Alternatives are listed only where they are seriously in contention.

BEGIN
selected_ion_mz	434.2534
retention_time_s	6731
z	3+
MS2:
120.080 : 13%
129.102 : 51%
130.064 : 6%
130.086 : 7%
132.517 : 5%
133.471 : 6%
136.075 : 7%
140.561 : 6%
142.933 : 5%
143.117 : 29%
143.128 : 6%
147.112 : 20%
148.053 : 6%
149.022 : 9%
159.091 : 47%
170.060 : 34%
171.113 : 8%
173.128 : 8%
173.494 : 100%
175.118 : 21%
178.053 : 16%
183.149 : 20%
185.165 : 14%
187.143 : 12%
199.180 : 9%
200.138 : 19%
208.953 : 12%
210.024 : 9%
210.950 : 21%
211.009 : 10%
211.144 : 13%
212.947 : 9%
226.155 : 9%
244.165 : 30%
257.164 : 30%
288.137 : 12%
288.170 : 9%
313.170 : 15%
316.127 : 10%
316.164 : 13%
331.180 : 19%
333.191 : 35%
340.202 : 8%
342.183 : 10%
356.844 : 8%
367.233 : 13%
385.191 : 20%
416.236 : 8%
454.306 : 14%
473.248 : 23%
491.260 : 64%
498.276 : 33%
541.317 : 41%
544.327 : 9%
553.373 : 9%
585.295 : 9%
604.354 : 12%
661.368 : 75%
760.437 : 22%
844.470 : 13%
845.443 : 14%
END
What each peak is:
  129.10 y1-H2O
  130.09 y1-NH3
  147.11 y1
  159.09 imm. W
  200.14 b2
  313.17 b3-H2O
  316.16 y2-NH3
  331.18 b3
  333.19 y2
  340.20 b7-H2O(2+)
  342.18 internal MPI
  367.23 internal PIVG
  416.24 y3-H2O
  473.25 y4-H2O
  491.26 y4
  541.32 b5
  604.35 y5
  661.37 y6
  760.44 y7
Rank 1: AKMPIVGLGTWK
Confidence in the match: 70%
Close rivals: AKMPLVGLGTWK (30%)
Neutral mass: 1299.738 Da

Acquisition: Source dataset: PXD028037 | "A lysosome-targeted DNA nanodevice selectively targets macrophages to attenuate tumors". Biological source: Mus musculus. Cells lysed in 4% sodium deoxycholate, reduced with DTT, alkylated with iodoacetamide, trypsin digested overnight, SDC removed by TFA precipitation, desalted on Oasis HLB µElution plate; LC-MS/MS on Orbitrap Fusion Lumos. The proteins underwent trypsin digestion. Spectra from Orbitrap Fusion Lumos, fragmentation method HCD.